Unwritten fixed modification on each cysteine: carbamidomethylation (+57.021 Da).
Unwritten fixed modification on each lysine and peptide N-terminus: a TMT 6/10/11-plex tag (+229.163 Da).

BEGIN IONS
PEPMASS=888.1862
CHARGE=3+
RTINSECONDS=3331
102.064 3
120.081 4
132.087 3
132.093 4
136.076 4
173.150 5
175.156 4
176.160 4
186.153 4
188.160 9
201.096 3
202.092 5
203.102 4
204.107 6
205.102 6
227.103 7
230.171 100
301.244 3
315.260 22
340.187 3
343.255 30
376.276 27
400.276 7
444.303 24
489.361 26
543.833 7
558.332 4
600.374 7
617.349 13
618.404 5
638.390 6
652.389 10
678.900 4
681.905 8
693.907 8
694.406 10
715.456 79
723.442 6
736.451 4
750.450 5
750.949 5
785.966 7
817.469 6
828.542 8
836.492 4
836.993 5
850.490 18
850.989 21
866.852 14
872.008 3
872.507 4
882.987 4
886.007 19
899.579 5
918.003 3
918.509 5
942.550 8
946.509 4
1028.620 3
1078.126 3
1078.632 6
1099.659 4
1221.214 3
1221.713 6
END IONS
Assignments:
y1 376.276
y2 489.361
y3 618.404
y4 715.456
y5 828.542
y6 899.579
y7 1028.620
y8 1099.659
b1 343.255
b2 444.303
b5 817.469
b6 946.509
b7²⁺ 652.389
b12²⁺ 918.003
a1 315.260
a6 918.509
precursor-CH4SO³⁺ 866.852
internal IPE 340.187
imm(F) 120.081
tag ion 230.171
Candidates, best first:
#1 ITPFEEKM[Oxidation]IAEAIPELK, probability 99%
Formula: C114[13C]12H207N22[15N]3O34S; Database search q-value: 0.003; From protein: Malate dehydrogenase, mitochondrial (Mdh2, P08249); Neutral mass: 2661.537 Da; Order taken from the database: P3-E5, M8-I9

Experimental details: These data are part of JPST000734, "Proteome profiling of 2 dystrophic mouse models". Sample organism: Mus musculus. Recorded for this sample: strain: C57BL/6 background; material: tibialis anterior muscle; health: mixed: healthy and Duchenne muscular dystrophy models; time: 16 weeks of age; multiplexed genotypes: wild type, mdx, mdx52 (3 mice each); fraction: IEF fraction 51. Digestion: trypsin. Spectra were acquired by HCD fragmentation; the instrument was Q Exactive.